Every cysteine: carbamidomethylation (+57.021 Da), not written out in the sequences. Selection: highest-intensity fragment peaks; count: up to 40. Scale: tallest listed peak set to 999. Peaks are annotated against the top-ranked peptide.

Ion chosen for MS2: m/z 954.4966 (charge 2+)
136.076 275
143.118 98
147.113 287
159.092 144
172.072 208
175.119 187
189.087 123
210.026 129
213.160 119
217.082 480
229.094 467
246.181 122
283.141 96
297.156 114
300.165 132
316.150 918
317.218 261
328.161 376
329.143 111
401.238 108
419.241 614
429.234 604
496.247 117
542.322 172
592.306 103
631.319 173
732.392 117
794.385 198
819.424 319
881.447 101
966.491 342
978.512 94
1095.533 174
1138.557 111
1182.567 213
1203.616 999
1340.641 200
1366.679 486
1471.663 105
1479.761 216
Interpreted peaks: 175.119 is y1 +R; 419.241 is y3 +PF; 631.319 is y5 +PD; 794.385 is y6 +Y; 978.512 is y8 +AI; 1203.616 is y10 +PQ; 1366.679 is y11 +Y; 1479.761 is y12 +I; 217.082 is b2 +SE; 316.150 is b3 +V; 429.234 is b4 +I; 542.322 is b5 +I; 189.087 is a2; 401.238 is a4; 213.160 is VI internal; 297.156 is PQA internal; 136.076 is immonium Y
Leading candidate: SEVIIYPQAIYPDPFR
Posterior probability: 99%
Not ruled out: none
PTMs: none; Share of listed intensity explained: 58%; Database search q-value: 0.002; Protein: Glutamine synthetase (Esi_0188_0005, D7FPA7); Position in protein: 51-66; Organism: Ectocarpus siliculosus

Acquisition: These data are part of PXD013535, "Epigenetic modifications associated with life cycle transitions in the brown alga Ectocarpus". The biological material was derived from Ectocarpus siliculosus. The sample: strain: Ec32; material: histones from isolated nuclei; extract: acid-extracted histones, SDS-PAGE gel band, protease digest. Protein digestion was performed with trypsin. For these measurements the instrument was Q Exactive HF-X and fragmentation was done by HCD.